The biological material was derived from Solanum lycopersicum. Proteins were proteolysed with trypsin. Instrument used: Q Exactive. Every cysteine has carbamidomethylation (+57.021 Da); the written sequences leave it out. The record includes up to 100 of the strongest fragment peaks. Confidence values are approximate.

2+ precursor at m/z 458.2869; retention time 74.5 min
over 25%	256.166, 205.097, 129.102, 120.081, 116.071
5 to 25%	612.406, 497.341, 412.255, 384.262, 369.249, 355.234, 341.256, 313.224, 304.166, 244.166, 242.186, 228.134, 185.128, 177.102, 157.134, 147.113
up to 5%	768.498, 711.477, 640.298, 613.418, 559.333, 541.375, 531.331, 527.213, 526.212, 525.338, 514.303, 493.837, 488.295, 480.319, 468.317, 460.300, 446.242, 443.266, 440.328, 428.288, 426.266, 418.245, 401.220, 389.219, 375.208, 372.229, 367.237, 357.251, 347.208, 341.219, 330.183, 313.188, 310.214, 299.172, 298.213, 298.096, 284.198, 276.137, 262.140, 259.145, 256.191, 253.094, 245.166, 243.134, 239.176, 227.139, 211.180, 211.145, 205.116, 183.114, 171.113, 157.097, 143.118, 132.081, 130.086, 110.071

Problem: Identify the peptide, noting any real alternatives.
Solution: {"FGVALALKP": "near certain"}

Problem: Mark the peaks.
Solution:
- y1+, 116.071
- immonium F, 120.081
- int GV-CO, 129.102
- int VA-CO, 143.118
- int GV, 157.097
- int AL-CO, 157.134
- int VA, 171.113
- a2+, 177.102
- int AL, 185.128
- b2+, 205.097
- y2-NH3+, 227.139
- int GVA, 228.134
- int LK, 242.186
- y2+, 244.166
- int ALA, 256.166
- int VAL, 284.198
- int LAL, 298.213
- b3+, 304.166
- int ALK, 313.224
- int GVAL, 341.219
- a4+, 347.208
- int VALA, 355.234
- y3+, 357.251
- int ALAL, 369.249
- b4+, 375.208
- y4+, 428.288
- b5+, 488.295
- a6+, 531.331
- y5+, 541.375
- b6+, 559.333
- y6+, 612.406
- y7+, 711.477
- y8+, 768.498

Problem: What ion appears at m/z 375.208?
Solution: m/z 375.208 is assigned as b4+, that is, the first 4 residues (FGVA), charge 1+.